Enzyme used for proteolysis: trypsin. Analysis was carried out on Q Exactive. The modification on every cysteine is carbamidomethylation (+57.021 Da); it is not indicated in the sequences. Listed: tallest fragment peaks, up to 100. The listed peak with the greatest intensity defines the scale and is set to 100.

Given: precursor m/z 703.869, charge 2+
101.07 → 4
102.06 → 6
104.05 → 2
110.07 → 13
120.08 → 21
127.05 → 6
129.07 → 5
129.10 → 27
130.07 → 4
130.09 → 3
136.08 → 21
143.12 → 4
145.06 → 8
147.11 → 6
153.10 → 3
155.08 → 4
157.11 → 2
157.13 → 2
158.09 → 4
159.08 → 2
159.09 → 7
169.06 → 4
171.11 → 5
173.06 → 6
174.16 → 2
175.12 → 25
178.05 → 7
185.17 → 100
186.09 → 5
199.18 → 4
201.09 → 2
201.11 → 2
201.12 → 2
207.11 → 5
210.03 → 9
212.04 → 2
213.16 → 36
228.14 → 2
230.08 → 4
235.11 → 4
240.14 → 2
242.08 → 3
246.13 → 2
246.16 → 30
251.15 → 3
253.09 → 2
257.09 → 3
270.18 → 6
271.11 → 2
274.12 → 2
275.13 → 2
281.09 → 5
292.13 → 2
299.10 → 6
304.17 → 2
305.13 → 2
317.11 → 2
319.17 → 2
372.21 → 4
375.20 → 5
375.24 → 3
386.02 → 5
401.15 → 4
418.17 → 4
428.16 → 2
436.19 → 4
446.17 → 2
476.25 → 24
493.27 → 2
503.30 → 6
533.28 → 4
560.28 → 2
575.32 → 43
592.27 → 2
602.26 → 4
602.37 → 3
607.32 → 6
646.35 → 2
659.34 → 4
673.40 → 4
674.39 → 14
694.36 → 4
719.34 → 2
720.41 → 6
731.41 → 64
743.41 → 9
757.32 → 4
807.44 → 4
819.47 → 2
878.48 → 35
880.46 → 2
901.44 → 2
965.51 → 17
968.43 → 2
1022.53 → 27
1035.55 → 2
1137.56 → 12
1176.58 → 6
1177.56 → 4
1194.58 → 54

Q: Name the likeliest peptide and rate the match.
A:
- VLGN(+0.98)GSFGVVTEAR, probability 0.99

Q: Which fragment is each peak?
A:
102.06,imm E
120.08,imm F
127.05,int. GS-H2O
143.12,int. LG-CO
145.06,int. GS
157.11,y1-H2O
158.09,y1-NH3
171.11,int. LG
173.06,int. GN(+0.98)
175.12,y1
185.17,a2
201.09,int. EA
201.12,int. VT
207.11,int. SF-CO
213.16,b2
230.08,int. GN(+0.98)G
235.11,int. SF
246.16,y2
270.18,b3
274.12,int. GSF-H2O
292.13,int. GSF
304.17,int. FGV
317.11,int. GN(+0.98)GS
375.20,y3
476.25,y4
560.28,y11-H2O²⁺
575.32,y5
674.39,y6
731.41,y7
878.48,y8
965.51,y9
1022.53,y10
1137.56,y11
1177.56,y12-NH3
1194.58,y12

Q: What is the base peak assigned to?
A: The peak at m/z 185.17 belongs to a2, i.e. the first 2 residues (VL), charge 1+, minus CO.

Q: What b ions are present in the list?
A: b2 and b3.

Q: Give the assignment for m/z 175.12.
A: m/z 175.12 is identified as y1, representing the last residue (R), charge 1+.